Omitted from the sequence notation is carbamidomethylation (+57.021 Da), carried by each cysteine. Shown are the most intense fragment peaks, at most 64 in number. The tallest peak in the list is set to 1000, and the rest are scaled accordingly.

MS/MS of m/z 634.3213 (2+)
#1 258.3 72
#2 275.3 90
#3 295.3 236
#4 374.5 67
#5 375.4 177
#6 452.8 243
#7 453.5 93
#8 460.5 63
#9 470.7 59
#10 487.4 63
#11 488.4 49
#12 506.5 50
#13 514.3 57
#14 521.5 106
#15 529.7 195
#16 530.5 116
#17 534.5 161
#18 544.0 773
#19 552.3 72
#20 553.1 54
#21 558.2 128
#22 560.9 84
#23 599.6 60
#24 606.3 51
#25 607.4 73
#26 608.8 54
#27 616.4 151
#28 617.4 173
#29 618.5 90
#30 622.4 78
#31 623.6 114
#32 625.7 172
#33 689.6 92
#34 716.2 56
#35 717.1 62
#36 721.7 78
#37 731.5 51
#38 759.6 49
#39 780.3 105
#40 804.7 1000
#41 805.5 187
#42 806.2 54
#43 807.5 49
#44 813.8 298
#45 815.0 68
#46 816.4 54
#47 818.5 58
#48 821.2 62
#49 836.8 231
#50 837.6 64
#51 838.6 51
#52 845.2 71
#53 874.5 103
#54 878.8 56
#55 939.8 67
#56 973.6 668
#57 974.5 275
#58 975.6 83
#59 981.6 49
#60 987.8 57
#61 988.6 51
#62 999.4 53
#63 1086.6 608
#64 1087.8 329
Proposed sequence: YMSAVVENLNK [very strong]
Mods: none
Formula: C55H90N14O18S
Calculated mass: 1266.6278 Da
Mass error: +0.2 ppm
Explained intensity: 29%
Residues whose order the peaks leave open: Y1-M2, S3-V5, L9-K11
Peak assignments: 295.3 = b2, 374.5 = y3, 487.4 = y9++, 544.0 = y10-H2O++, 552.3 = b5, 617.4 = y5, 618.5 = y5 isotope, 625.7 = prec-H2O++, 780.3 = b7, 973.6 = y9, 974.5 = y9 isotope

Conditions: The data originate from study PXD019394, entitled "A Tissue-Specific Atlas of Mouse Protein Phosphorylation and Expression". The sample was obtained from Mus musculus. Sample conditions: run type: fraction series; material: brain; extract: whole proteome, in-gel tryptic digest; fraction: 4. Digest: trypsin. Fragmentation by CID; spectra measured on LTQ Orbitrap. MS2 resolution: low (0.5 m/z tolerance).